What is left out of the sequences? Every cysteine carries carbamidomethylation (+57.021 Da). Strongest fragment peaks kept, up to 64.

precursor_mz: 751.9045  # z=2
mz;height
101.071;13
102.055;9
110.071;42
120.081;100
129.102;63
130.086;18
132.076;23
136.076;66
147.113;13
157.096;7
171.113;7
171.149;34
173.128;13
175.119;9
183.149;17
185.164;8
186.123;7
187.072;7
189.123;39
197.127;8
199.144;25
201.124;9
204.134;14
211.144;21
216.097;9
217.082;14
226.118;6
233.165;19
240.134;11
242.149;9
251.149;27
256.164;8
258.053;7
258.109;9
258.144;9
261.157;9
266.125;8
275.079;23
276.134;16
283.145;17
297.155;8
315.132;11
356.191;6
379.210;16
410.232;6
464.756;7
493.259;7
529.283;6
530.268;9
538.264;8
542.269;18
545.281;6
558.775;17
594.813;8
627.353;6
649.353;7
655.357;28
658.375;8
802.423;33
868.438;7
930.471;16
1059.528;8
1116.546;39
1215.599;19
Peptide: IHQYLFQEGVVVA [firm, 99%]
PTMs: none | Formula: C71H107N17O19 | Precursor error: +1.0 ppm | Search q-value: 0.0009 | Protein match: Ribosomal 40S subunit protein S10A (DASC09_055750, A0AAV5QUM2) | Location: 11-23 | Neutral mass: 1501.794 Da | Specificity: one end was not made by the enzyme | Order taken from the database: I1-H2, V12-A13
Peak labels: 189.123 [y2]; 251.149 [b2]; 379.210 [b3]; 542.269 [b4]; 655.357 [b5]; 802.423 [b6]; 930.471 [b7]; 1059.528 [b8]; 530.268 [b8^2]; 1116.546 [b9]; 558.775 [b9^2]; 1215.599 [b10]; 171.113 [y2-18]; 129.102 [int(GV-28)]; 157.096 [int(GV)]; 171.149 [int(VV-28)]; 187.072 [int(EG)]; 199.144 [int(VV)]; 233.165 [int(LF-28)]; 256.164 [int(GVV)]; 258.109 [int(QE)]; 261.157 [int(LF)]; 266.125 [int(HQ)]; 276.134 [int(FQ)]; 315.132 [int(QEG)]; 101.071 [Q immonium]; 102.055 [E immonium]; 110.071 [H immonium]; 120.081 [F immonium]; 136.076 [Y immonium]

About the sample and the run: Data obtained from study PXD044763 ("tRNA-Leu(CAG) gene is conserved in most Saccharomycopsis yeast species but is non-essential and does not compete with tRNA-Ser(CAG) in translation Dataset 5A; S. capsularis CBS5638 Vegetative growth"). The sample was sourced from Saccharomycopsis capsularis. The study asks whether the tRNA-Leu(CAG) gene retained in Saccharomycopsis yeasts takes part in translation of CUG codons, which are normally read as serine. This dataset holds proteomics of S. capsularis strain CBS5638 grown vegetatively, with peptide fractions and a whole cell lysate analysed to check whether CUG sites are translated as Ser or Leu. Cells scraped from YPD agar; Preomics iST lysis, LysC/trypsin digestion, with or without iST column fractionation; C18 nanoLC (60 or 180 min gradient) on Q Exactive, data-dependent top-12 HCD. The sample: strain: CBS5638; material: cells; time: 3 days (vegetative growth); medium: YPD agar. Protein digestion was performed with trypsin. The peptide ions were fragmented by HCD; the mass spectrometer was Q Exactive.